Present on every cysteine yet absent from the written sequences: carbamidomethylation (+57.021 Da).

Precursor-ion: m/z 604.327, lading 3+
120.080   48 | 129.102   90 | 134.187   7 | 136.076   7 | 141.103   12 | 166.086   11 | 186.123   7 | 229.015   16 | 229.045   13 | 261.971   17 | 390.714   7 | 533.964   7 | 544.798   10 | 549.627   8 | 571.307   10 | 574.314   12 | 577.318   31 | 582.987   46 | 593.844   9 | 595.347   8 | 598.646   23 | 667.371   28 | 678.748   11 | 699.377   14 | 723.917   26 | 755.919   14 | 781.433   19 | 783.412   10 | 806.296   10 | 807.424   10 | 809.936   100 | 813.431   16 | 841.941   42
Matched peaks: 166.086: y1+ | 699.377: y12++ | 755.919: y13++ | 813.431: y14++ | 841.941: y15++ | 186.123: b2+ | 667.371: y12-CH4SO++ | 723.917: y13-CH4SO++ | 781.433: y14-CH4SO++ | 598.646: precursor-NH3+++ | 120.080: Imm-F
Likeliest peptide: KGDIFLVRGGM(+15.99)RAVEF [probable]
Modified residues: oxidation on M11
Formula: C81H131N23O22S
Calculated mass: 1809.9560 Da
Intensity explained: 36%
Bonds covered: 5 of 15
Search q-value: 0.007
From protein: Transitional endoplasmic reticulum ATPase (VCP, P55072)
Residues: 148-163
Species: Homo sapiens

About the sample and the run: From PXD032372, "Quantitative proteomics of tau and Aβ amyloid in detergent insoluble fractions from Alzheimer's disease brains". Organism: Homo sapiens. Sample details: material: frontal cortex; clinical group: Alzheimer's disease. The protein sample was treated with Lys-N for digestion. Data were collected with HCD fragmentation on Orbitrap Eclipse.